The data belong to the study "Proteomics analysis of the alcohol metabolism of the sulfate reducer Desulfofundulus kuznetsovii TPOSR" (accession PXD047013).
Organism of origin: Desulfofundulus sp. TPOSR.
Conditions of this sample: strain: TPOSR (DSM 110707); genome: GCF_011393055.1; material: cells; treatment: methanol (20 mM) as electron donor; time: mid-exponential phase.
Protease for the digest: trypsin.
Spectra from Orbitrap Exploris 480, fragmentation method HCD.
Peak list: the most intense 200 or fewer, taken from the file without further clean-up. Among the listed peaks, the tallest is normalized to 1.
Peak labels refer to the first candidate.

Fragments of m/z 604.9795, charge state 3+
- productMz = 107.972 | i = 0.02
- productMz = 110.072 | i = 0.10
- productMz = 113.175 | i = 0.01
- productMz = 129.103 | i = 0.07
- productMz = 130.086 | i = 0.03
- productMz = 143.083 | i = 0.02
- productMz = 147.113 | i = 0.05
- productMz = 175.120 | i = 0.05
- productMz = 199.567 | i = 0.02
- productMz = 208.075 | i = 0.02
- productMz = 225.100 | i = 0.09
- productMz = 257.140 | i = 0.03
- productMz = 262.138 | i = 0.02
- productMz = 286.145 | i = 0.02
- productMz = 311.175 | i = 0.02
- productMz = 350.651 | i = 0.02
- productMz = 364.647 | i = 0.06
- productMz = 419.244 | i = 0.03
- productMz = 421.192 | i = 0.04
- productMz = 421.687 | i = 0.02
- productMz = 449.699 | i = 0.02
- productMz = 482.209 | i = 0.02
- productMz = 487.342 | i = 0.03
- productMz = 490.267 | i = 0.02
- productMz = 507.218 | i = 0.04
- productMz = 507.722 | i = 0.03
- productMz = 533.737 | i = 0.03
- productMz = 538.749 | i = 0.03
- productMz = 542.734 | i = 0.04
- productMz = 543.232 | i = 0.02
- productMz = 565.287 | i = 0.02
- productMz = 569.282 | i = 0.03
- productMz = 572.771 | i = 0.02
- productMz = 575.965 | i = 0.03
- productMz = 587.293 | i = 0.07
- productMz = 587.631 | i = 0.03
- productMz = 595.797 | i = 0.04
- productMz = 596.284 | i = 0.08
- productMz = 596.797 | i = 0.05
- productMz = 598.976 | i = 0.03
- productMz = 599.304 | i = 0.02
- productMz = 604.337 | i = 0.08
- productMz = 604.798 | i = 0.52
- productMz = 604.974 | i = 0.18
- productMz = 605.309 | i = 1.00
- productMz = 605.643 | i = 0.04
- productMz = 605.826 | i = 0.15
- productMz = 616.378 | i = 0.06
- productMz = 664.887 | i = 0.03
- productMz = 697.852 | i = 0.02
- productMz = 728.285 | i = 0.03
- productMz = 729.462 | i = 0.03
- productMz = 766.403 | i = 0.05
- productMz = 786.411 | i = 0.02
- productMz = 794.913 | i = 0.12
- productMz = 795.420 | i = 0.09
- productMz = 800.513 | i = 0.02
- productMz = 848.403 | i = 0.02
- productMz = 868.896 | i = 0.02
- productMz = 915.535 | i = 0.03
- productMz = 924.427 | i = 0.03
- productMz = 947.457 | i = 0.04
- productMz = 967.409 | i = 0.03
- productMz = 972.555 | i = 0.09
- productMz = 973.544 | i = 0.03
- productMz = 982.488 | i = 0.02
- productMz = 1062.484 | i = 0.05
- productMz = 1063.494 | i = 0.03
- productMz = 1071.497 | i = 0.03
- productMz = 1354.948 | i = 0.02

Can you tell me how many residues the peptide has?
A total of 17 residues.

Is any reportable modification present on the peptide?
No, none.

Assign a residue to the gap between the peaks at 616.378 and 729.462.
The gap comes to 113.084. The residue that fits is leucine or isoleucine (L/I), residue mass 113.084.

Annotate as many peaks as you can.
175.120: y1 +R, 487.342: y4 +IAK, 616.378: y5 +E, 729.462: y6 +I, 800.513: y7 +A, 915.535: y8 +D, 972.555: y9 +G, 766.403: y14++, 794.913: y15++ +G, 575.965: y16+++ +H, 225.100: b2 +SH, 728.285: b7, 364.647: b7++, 421.192: b8++ +L, 449.699: b9++ +G, 507.218: b10++ +D, 542.734: b11++ +A, 786.411: y15-NH3++, 533.737: b11-H2O++, 598.976: precursor-H2O+++, 604.974: precursor+++, 110.072: imm(H), 507.722: b10++ iso1, 543.232: b11++ iso1, 795.420: y15++ iso1

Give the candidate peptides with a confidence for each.
SHGHGDHLGDAIEIAKR (near certain, 99%)